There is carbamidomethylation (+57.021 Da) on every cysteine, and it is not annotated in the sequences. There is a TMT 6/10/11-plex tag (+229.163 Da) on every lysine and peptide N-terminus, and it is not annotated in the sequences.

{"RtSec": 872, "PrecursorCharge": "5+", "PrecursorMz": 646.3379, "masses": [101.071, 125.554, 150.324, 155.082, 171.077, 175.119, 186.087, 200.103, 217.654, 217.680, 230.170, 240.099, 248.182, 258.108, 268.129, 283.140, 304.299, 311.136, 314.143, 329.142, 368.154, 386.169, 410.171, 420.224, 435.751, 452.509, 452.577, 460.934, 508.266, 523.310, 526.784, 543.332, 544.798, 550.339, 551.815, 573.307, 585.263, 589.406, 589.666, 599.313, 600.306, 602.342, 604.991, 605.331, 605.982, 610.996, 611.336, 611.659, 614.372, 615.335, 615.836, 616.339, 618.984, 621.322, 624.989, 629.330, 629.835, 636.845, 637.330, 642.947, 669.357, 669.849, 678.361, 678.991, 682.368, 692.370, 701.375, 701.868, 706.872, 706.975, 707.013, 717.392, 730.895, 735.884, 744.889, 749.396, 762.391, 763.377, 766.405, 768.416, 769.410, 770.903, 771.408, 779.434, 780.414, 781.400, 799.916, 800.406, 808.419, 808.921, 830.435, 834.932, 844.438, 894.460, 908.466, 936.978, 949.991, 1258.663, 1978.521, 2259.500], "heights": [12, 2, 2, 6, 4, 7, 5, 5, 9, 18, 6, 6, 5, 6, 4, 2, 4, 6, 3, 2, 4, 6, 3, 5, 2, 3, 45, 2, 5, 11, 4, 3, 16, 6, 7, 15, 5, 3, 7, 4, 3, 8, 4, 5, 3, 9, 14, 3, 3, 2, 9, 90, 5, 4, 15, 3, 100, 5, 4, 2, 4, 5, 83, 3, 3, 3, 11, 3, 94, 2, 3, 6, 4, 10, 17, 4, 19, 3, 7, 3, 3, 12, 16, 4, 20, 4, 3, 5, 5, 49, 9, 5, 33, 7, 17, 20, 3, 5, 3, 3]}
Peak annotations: y1 (175.119), y3 (589.406), y8^2 (544.798), y9^2 (573.307), y10 (1258.663), y10^2 (629.835), y10^3 (420.224), y11^2 (678.361), y11^3 (452.577), y12^2 (706.872), y13^2 (770.903), y15^2 (834.932), b6^2 (523.310), b7^2 (551.815), b8^2 (616.339), b10^2 (701.375), b11^2 (744.889), b12^2 (780.414), b13^2 (808.921), b14^2 (844.438), b15^2 (908.466), b16^2 (936.978), y10-NH3^2 (621.322), y11-H2O^2 (669.357), y11-NH3^2 (669.849), y13-NH3^2 (762.391), b10-H2O^2 (692.370), b11-H2O^2 (735.884), b12-H2O^2 (771.408), b13-H2O^2 (799.916), b13-NH3^2 (800.406), GP internal (155.082), P(ox)G internal (171.077), QG internal (186.087), AQ internal (200.103), P(ox)GS-H2O internal (240.099), P(ox)GS internal (258.108), GPP(ox) internal (268.129), QGP internal (283.140), P(ox)GSAG internal (386.169), Imm-Q (101.071), tag ion (230.170)
Likeliest peptide: GETGNKGEP(ox)GSAGAQGPP(ox)GPSGEEGKR
Probability correct: 0.75
Runners-up: anything else, probability 0.25

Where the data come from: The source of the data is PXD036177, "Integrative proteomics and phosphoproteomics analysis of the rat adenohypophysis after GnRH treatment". The sample comes from Rattus norvegicus. Conditions of this sample: material: adenohypophysis; multiplexed conditions: negative control and GnRH (gonadorelin) treated. Digestion: trypsin. For these measurements the instrument was Q Exactive HF and fragmentation was done by HCD.